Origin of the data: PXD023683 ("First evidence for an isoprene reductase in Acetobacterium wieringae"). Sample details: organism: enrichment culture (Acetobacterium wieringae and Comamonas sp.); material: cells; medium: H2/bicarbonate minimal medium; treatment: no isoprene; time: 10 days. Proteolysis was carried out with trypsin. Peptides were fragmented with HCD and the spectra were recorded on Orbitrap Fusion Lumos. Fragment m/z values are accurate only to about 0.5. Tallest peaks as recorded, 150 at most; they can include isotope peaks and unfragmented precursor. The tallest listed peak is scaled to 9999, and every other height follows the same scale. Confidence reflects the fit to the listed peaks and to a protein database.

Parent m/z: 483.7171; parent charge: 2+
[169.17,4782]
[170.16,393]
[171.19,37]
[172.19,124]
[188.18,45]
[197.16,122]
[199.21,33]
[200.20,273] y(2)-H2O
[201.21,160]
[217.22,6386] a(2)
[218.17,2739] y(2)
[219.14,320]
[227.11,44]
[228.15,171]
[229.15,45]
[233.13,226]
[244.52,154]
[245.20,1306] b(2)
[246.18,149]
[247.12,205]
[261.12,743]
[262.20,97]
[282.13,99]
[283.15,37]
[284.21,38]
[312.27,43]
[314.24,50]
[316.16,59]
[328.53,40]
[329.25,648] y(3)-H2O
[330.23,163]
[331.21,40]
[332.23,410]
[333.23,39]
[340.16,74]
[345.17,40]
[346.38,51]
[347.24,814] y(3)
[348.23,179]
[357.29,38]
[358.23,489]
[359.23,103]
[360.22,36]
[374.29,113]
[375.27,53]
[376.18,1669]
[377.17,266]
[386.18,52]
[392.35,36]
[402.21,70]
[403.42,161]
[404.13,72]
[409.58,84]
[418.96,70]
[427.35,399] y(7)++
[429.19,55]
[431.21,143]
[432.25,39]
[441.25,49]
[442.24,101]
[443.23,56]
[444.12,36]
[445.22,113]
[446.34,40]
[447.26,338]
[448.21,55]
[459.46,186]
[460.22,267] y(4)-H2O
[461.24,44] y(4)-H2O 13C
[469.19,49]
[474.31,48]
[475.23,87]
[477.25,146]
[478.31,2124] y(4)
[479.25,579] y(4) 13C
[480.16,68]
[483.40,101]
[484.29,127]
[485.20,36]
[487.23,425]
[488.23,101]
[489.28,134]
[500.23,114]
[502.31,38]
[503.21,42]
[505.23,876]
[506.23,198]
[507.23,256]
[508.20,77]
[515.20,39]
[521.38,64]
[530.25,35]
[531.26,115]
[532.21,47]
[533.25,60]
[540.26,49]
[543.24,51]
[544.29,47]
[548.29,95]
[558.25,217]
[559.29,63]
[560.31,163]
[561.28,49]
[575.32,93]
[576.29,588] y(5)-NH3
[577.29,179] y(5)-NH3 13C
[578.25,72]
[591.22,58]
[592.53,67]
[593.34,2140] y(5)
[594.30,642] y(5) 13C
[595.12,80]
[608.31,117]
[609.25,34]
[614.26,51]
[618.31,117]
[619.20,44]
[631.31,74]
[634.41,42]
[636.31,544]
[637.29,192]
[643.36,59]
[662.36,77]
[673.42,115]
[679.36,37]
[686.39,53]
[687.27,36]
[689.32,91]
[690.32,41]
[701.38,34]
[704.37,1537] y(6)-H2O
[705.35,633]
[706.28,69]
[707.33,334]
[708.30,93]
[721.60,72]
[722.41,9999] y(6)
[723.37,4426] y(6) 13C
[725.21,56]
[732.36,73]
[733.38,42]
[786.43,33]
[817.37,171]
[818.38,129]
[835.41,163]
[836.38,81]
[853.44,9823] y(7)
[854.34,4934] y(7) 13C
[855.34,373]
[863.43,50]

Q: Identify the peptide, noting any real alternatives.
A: IMEDMEAK
P(correct): 0.99